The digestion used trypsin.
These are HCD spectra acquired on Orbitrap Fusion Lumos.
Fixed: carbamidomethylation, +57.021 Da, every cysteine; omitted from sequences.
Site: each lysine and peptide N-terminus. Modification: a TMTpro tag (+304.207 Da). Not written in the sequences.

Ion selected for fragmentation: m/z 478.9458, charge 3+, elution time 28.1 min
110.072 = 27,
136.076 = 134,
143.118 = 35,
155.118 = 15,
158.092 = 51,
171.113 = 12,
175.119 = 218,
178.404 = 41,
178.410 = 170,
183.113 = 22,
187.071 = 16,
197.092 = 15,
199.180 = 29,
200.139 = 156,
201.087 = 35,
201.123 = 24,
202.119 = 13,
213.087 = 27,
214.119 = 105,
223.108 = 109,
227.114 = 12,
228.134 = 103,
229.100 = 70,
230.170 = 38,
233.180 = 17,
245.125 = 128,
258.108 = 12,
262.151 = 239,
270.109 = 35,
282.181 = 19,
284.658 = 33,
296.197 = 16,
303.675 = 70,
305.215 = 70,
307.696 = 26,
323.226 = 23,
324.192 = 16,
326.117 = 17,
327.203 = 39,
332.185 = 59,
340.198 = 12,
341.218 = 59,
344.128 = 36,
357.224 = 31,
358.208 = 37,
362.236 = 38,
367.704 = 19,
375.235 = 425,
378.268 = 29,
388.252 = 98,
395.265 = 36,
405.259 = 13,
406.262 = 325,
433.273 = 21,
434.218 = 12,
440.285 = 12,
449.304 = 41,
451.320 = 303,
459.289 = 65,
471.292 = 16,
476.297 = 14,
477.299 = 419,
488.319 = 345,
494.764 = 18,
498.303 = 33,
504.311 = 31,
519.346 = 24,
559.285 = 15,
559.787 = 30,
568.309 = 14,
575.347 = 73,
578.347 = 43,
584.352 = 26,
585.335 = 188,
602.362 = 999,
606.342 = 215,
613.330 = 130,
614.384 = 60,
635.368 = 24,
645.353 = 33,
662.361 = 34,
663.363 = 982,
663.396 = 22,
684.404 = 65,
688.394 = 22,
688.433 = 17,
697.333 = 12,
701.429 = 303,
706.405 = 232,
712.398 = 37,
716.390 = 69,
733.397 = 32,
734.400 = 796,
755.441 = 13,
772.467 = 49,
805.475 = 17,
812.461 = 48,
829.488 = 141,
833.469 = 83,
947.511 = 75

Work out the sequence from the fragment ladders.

The precursor at m/z 478.9458, charge 3+, has a neutral mass of 1433.816 Da.

The y-ion series, read from the C-terminus, with a start of 19.018 (water plus a proton):
y1 175.119: +156.101 = R
y2 262.151: +87.032 = S
y3 375.235: +113.084 = L/I
y4 488.319: +113.084 = L/I
y5 602.362: +114.043 = N
y6 701.429: +99.067 = V
y7 772.467: +71.038 = A
y8 829.488: +57.021 = G
From the last y ion to the intact peptide (MH+): 605.33 = a gap (residues unknown)

b series | from N-terminus | start H+ (1.007):
b1 406.262: +405.255 = T with the terminal +304.21
b2 477.299: +71.037 = A
b3 606.342: +129.043 = E
b4 663.363: +57.021 = G
b5 734.400: +71.037 = A
b6 833.469: +99.069 = V
b7 947.511: +114.042 = N

The spectrum is assigned to TAEGAVNLISR, calculated mass 1433.816 Da. The steps do not tell L from I, so the letters chosen there are not shown by the ladders.

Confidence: 0.99
Annotated peaks: 143.118 is int. AV-CO; 158.092 is y1-NH3; 171.113 is int. AV; 175.119 is y1; 183.113 is int. IS-H2O; 187.071 is int. EG; 200.139 is int. NL-CO; 201.087 is int. AE; 201.123 is int. IS; 214.119 is int. VN; 228.134 is int. NL; 245.125 is y2-NH3; 258.108 is int. AEG; 262.151 is y2; 305.215 is tag ion; 327.203 is int. VNL; 341.218 is int. NLI; 357.224 is y3-H2O; 358.208 is y3-NH3; 375.235 is y3; 378.268 is a1; 406.262 is b1; 440.285 is int. VNLI; 449.304 is a2; 459.289 is b2-H2O; 471.292 is y4-NH3; 477.299 is b2; 488.319 is y4; 578.347 is a3; 584.352 is y5-H2O; 585.335 is y5-NH3; 602.362 is y5; 606.342 is b3; 635.368 is a4; 645.353 is b4-H2O; 663.363 is b4; 684.404 is y6-NH3; 701.429 is y6; 706.405 is a5; 716.390 is b5-H2O; 734.400 is b5; 755.441 is y7-NH3; 772.467 is y7; 805.475 is a6; 812.461 is y8-NH3; 829.488 is y8; 833.469 is b6; 947.511 is b7